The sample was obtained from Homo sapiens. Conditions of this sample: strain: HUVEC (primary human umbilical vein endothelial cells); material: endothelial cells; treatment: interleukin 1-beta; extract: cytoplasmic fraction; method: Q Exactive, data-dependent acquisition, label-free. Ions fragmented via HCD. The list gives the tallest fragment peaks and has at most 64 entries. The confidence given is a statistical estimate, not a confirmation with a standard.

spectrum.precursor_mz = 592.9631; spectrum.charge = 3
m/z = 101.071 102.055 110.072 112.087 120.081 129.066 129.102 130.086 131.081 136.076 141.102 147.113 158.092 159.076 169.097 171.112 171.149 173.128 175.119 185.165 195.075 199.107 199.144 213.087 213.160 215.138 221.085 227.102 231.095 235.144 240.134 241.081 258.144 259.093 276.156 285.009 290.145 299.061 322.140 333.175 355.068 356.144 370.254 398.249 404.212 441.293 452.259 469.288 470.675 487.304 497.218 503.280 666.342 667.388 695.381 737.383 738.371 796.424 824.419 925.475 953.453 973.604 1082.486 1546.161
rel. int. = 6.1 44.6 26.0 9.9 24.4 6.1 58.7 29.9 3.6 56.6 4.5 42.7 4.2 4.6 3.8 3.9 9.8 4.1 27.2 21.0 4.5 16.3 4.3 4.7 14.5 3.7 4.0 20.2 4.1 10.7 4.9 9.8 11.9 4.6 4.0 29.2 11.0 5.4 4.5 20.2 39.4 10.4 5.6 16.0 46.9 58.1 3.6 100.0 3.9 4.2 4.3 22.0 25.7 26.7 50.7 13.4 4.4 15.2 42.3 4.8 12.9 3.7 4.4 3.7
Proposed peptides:
* RLGAAPEEESAYVAGEK (prob. 0.99)
Modified residues: none | Molecular formula: C76H121N21O28 | Theoretical neutral mass: 1775.8690 Da | Mass error: -0.9 ppm | Cleavages seen: 12 of 16 | Source protein: NSFL1 cofactor p47 (NSFL1C, Q9UNZ2) | Residues the ladder does not order: R1-A4, P6-E7
Peak annotations: b5 (469.288), y1-H2O (129.102), a5 (441.293), imm(Y) (136.076), b7 (695.381), y4 (404.212), imm(E) (102.055), y1 (147.113), b8 (824.419), y1-NH3 (130.086), a7 (667.388), y6 (666.342), y5 (503.280), y3 (333.175), PE internal (227.102), PE-CO internal (199.107), b4 (398.249), a8 (796.424), y7 (737.383), b9 (953.453), y2-H2O (258.144), b5++ (235.144), PEE internal (356.144), imm(R-NH3) (112.087), EE-H2O internal (241.081), GA-CO internal (101.071), GA internal (129.066), a4 (370.254), AAP internal (240.134), a9 (925.475), SA internal (159.076), EE internal (259.093), SAY internal (322.140), AP-CO internal (141.102), y10 (1082.486), EE-CO internal (231.095), y2 (276.156), LG internal (171.112), AP internal (169.097), SA-CO internal (131.081), b5-NH3 (452.259)